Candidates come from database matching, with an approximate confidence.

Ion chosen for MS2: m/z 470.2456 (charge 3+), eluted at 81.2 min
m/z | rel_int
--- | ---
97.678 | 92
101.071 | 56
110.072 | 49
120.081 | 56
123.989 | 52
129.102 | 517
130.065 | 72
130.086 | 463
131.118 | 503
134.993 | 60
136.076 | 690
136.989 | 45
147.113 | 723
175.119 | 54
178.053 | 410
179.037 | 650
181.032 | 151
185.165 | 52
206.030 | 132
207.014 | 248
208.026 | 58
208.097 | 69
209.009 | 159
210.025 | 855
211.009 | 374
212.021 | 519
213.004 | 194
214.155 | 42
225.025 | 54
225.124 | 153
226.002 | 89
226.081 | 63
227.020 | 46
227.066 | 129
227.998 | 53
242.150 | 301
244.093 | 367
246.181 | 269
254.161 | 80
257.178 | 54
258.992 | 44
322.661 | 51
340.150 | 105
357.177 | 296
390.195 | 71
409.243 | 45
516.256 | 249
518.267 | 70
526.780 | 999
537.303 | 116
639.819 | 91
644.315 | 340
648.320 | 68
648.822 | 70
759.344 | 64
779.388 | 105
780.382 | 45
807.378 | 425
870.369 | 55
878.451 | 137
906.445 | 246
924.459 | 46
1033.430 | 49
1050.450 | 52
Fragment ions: 101.071 immonium Q, 120.081 immonium F, 129.102 y1-H2O, 130.086 y1-NH3, 136.076 immonium Y, 147.113 y1, 214.155 a2, 225.124 b2-NH3, 242.150 b2, 246.181 y2, 340.150 b3-NH3, 357.177 b3, 409.243 y3, 516.256 internal DPRF, 518.267 y8-NH3++, 526.780 y8++, 537.303 y4, 644.315 internal PRFDQ, 648.320 y10++, 648.822 y10++ isotope, 807.378 internal PRFDQY
Sequence: LQDPRFDQYVK
ID confidence: confident
Modified residues: none
Elemental formula: C64H97N17O19
Calculated monoisotopic mass: 1407.7147 Da
Error: +0.2 ppm
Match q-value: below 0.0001
From protein: Trichohyalin (LtaPh_2210000, A0A640KG94)
Observed mass: 1407.715 Da
Order not shown by the fragments: P4-D7

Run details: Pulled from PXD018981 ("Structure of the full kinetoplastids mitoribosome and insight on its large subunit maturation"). The study covers Leishmania tarentolae and Trypanosoma cruzi cruzi. Proteolytic enzyme: trypsin. The instrument in this experiment was Q Exactive; ions were fragmented by HCD.